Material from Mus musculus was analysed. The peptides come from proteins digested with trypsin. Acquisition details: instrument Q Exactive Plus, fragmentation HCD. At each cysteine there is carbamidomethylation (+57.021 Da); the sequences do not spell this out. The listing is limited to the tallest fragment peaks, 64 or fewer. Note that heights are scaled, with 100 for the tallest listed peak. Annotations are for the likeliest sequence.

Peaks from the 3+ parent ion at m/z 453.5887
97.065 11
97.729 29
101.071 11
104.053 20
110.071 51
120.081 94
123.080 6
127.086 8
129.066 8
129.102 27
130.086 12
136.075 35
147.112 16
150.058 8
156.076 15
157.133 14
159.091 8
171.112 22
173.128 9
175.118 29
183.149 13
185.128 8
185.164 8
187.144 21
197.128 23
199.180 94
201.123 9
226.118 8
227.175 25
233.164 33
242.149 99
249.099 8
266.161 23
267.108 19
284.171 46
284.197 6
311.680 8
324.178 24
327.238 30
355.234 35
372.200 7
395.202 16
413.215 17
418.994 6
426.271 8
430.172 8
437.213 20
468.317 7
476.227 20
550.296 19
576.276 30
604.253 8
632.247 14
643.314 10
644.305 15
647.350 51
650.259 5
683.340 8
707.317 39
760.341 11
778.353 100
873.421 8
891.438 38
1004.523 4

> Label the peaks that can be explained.
y6	778.353
int LGA	242.149
a2	199.180
imm(H)	110.071
y2	284.171
y5	707.317
y7	891.438
imm(Y)	136.075
b4	355.234
y4	576.276
a4	327.238
y1-H2O	129.102
b2	227.175
y2-H2O	266.161
int LG	171.112
y7-H2O++	437.213
imm(M)	104.053
int EH	267.108
y3	413.215
y1	147.112
y3-H2O	395.202
int AL-CO	157.133
y1-NH3	130.086
int GA-CO	101.071
y6-H2O	760.341
int GA	129.066
int AL	185.128
int YEH	430.172
y7-H2O	873.421
int EH-H2O	249.099
b5	468.317
b3	284.197
y8	1004.523

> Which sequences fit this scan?
- ILGALIAMYEHK (almost certain, 99%)

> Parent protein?
Glucose-6-phosphate isomerase (Gpi, P06745), residues 486 to 497.

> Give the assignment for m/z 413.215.
The annotation at m/z 413.215 is y3, which stands for the last 3 residues (EHK), charge 1+.

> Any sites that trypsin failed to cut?
Zero missed sites.